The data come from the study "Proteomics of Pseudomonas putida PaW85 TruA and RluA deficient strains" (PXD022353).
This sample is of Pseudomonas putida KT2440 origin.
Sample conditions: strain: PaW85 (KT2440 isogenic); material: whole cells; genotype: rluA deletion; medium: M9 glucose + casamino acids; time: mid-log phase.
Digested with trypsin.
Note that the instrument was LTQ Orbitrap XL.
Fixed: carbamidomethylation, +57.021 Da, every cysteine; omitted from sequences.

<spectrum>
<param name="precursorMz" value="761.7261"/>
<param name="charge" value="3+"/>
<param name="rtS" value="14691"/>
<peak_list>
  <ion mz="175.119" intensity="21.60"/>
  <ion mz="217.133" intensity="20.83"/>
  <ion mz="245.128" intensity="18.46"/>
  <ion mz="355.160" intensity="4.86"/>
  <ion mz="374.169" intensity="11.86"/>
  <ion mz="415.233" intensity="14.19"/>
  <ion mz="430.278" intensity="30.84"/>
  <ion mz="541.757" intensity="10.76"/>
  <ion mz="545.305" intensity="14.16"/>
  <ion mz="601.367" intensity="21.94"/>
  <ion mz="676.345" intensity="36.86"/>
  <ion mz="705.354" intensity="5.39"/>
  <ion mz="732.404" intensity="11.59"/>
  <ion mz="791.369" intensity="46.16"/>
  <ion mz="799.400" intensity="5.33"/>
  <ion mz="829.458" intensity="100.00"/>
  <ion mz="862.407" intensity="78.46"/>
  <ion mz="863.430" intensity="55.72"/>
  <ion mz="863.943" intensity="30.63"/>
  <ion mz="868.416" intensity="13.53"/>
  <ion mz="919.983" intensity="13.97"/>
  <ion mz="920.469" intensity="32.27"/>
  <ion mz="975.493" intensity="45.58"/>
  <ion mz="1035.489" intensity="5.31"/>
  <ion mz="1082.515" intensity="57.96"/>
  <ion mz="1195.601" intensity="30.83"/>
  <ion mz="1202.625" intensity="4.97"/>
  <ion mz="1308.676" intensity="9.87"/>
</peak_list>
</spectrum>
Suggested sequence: EHPEVLYVDLLIADMN[Deamidated]GVVR
ID confidence: 0.99
PTMs: deamidation on N16
Formula: C102H163N25O32S
Theoretical neutral mass: 2282.1617 Da
Share of listed intensity explained: 53%
Bond coverage: 11 of 19
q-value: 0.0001
Source protein: Glutamylpolyamine synthetase (spuI, Q88CJ6)
Order taken from the database: E1-L6, V8-D9, G17-V19
What each peak is:
| m/z | ion |
|---|---|
| 175.119 | y1 |
| 430.278 | y4 |
| 545.305 | y5 |
| 676.345 | y6 |
| 791.369 | y7 |
| 862.407 | y8 |
| 975.493 | y9 |
| 705.354 | b6 |
| 868.416 | b7 |
| 1082.515 | b9 |
| 541.757 | b9++ |
| 1195.601 | b10 |
| 1308.676 | b11 |